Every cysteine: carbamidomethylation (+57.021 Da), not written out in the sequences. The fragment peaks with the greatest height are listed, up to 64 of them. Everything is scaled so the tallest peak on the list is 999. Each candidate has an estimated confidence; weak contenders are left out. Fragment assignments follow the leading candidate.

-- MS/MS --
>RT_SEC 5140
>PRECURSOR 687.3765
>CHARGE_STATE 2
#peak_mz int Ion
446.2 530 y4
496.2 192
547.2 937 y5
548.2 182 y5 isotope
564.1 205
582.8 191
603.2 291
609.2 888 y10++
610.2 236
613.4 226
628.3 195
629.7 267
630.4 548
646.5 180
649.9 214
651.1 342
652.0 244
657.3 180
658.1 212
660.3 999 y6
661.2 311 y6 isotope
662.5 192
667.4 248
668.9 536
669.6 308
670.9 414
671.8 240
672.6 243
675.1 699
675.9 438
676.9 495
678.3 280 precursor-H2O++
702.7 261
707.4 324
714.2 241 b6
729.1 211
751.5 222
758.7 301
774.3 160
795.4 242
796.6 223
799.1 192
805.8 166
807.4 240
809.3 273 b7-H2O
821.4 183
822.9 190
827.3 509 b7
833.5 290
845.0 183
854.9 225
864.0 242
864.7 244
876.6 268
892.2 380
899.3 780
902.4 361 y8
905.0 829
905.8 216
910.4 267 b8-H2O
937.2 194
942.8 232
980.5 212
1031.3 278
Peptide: VGWEQ[Deamidated]LLTSIAR (confidence 0.85)
Error: +2.5 ppm | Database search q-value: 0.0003 | Neutral mass: 1372.738 Da

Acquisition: Protease used: trypsin. Fragmentation: CID. Fragments were measured at unit resolution, so match them within 0.5 m/z.